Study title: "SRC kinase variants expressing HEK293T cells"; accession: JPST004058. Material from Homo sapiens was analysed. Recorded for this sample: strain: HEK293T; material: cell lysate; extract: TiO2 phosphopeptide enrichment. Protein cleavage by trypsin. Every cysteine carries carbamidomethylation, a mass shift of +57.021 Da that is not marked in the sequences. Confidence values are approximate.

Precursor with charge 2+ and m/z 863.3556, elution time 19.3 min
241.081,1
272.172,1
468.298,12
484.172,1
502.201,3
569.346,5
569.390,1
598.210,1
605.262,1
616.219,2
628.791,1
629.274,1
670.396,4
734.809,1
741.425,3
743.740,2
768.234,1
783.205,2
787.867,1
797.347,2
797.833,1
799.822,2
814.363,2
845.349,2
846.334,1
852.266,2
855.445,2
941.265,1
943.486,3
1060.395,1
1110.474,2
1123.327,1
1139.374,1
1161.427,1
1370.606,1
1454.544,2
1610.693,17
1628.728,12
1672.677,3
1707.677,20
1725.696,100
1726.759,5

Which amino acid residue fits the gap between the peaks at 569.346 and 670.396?
It works out to 101.050, which fits threonine (T) (residue mass 101.048).

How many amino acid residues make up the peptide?
Residue count: 15.

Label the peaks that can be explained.
241.081 = b2-17 | 272.172 = y2 | 468.298 = y4 | 484.172 = b4-17 | 569.346 = y5 | 598.210 = b5-18 | 616.219 = b5 | 628.791 = y12-98^2+ | 670.396 = y6 | 734.809 = y13^2+ | 741.425 = y7 | 783.205 = b6 | 814.363 = p-98^2+ | 943.486 = y9 | 1110.474 = y10 | 1139.374 = b10-18 | 1370.606 = y13-98 | 1454.544 = b13 | 1725.696 = p

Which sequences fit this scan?
QENEDS(+79.97)SDATTPVPR - probable

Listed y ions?
y2, y4, y5, y6, y7, y9, y10 and y13.